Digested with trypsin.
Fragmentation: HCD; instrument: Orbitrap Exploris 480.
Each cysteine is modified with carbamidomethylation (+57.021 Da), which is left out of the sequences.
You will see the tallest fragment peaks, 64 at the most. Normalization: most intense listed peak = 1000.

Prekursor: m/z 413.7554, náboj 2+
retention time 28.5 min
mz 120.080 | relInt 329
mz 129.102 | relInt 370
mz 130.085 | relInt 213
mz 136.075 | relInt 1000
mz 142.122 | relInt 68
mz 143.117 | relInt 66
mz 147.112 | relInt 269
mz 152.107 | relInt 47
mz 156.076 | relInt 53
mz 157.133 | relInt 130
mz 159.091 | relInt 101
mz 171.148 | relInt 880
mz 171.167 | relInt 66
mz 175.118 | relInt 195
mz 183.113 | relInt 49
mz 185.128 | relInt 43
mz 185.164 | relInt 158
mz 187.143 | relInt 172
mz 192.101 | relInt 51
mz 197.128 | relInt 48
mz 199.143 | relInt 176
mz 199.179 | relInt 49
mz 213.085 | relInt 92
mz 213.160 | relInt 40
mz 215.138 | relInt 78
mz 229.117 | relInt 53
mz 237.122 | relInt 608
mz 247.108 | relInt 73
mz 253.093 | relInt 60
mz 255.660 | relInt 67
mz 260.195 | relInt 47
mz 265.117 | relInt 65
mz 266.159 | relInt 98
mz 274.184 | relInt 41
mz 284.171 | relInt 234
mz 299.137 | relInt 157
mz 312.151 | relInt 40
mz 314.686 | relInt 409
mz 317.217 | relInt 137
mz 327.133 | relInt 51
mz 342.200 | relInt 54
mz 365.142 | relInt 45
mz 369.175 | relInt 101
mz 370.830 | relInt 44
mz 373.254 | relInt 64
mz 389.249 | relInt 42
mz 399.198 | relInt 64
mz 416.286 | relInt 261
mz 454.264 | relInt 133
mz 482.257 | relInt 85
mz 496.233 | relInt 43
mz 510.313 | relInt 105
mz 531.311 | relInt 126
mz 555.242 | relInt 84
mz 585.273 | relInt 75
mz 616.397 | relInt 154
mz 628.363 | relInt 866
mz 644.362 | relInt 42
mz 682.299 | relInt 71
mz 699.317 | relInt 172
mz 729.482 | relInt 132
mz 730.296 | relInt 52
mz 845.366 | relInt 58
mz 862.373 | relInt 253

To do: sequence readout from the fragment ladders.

Precursor m/z = 413.7554, charge = 2+, neutral mass = 825.496 Da.

y series, reading in from the C-terminus, initial value water plus a proton (19.018):
y1 147.112: +128.094 = K
y2 260.195: +113.083 = L/I
y3 317.217: +57.022 = G
y4 416.286: +99.069 = V
y5 531.311: +115.025 = D
y6 628.363: +97.052 = P
Last y -> MH+ (whole peptide): 198.14 = a mass that would fit V + V

Reading, N- to C-terminus: [198.14]PDVGLK (unresolved stretches are given as masses). Read L as L or I.

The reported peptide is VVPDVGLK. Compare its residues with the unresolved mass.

198.14 Da is VV, whose residues add up to 198.137.
The whole peptide comes to 825.496 Da, against 825.496 measured.

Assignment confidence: 99%
Ion assignments: 129.102 y1-H2O | 130.085 y1-NH3 | 147.112 y1 | 171.148 a2 | 199.143 b2 | 260.195 y2 | 266.159 y5^2 | 314.686 y6^2 | 317.217 y3 | 369.175 internal-PDVG | 416.286 y4 | 482.257 internal-PDVGL | 531.311 y5 | 628.363 y6